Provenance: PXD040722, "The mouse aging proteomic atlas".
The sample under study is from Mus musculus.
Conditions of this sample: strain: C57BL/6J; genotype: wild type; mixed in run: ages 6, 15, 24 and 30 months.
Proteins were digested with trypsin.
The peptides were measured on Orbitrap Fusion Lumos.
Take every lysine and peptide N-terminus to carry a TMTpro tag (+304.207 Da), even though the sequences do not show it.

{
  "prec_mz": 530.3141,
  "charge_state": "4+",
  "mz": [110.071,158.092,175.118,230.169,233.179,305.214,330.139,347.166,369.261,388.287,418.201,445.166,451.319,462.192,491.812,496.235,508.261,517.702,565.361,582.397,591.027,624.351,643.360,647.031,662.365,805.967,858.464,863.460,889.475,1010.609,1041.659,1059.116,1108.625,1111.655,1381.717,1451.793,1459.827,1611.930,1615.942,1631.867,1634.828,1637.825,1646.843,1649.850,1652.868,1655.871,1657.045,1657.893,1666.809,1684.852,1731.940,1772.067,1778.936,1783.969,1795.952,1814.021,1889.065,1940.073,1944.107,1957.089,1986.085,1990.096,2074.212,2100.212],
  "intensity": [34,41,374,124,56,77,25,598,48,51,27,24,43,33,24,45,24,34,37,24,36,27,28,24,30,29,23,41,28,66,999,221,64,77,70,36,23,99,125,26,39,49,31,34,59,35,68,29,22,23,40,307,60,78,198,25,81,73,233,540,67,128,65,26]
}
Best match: KGSETLKDGDR
Est. probability: 0.99
PTMs: only the fixed ones
Elemental formula: C72[13C]21H159N19[15N]6O29
Precursor error: +0.5 ppm
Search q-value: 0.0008
Source protein: Obscurin (Obscn, A2AAJ9)
Observed mass: 2117.227 Da
Order not fixed by the main ion series: G2-E4, L6-K7, G9-D10
Annotation: y1-NH3 = 158.092, y1 = 175.118, tag ion = 305.214, y3-NH3 = 330.139, y3 = 347.166, b1++ = 369.261, y4-NH3 = 445.166, y4 = 462.192, b4 = 1010.609, y7 = 1108.625, b5 = 1111.655, y10 = 1381.717, b7 = 1657.045, b8 = 1772.067, b10 = 1944.107